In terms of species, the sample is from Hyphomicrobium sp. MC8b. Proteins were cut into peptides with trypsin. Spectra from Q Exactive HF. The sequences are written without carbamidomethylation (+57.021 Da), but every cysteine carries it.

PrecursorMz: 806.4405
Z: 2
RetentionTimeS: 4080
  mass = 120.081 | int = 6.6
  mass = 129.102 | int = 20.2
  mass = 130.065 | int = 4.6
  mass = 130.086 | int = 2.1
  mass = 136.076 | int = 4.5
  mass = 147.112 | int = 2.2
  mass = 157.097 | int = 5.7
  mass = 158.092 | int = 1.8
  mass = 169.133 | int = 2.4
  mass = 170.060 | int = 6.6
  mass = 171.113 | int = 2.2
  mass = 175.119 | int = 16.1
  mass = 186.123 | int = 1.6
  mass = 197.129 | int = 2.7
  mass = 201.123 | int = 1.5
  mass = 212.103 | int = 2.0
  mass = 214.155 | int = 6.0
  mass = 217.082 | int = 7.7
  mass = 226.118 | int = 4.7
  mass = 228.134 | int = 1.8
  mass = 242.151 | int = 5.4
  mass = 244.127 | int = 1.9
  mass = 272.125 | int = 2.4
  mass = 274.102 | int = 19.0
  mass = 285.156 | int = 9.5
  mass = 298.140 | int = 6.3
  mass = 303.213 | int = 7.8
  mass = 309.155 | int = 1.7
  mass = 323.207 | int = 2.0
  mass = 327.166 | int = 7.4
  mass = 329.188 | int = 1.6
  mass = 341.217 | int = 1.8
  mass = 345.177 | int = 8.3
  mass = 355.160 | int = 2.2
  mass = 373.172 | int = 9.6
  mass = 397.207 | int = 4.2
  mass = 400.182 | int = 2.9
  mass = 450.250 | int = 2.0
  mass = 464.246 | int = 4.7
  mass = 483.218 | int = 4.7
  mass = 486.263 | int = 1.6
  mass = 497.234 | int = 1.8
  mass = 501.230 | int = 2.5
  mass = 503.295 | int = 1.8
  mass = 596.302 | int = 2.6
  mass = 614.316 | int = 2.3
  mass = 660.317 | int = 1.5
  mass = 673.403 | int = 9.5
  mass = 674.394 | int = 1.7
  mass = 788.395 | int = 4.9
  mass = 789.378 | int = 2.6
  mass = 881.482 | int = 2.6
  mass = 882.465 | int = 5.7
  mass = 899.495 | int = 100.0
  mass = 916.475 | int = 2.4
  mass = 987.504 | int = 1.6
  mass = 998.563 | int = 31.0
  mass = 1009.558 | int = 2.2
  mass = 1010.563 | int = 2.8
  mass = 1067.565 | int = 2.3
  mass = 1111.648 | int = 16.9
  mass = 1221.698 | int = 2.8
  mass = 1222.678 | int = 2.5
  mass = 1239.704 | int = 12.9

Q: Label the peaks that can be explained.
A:
internal-GV-28	129.102
internal-GV	157.097
y1-17	158.092
internal-VP-28	169.133
internal-AV	171.113
y1	175.119
internal-VP	197.129
internal-QI-28	214.155
b2	217.082
internal-VQ	228.134
internal-QI	242.151
internal-DGV	272.125
b3	274.102
internal-GVQ	285.156
internal-PEA	298.140
internal-VQI	341.217
a4	345.177
b4-18	355.160
b4	373.172
internal-VPEA	397.207
internal-DGVQ	400.182
y8(2+)	450.250
b5-18	483.218
y4-17	486.263
b5	501.230
y4	503.295
b6-18	596.302
b6	614.316
y6	673.403
y8-18	881.482
y8-17	882.465
y8	899.495
y9	998.563
y10	1111.648
y11-18	1221.698
y11-17	1222.678
y11	1239.704

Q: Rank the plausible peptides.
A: TDGVQIVPEAVSQIR
Chance of being right: 0.99

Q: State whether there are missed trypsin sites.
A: The peptide contains none.

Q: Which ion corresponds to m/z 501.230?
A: Assignment for m/z 501.230: b5, i.e. the first 5 residues (TDGVQ), charge 1+.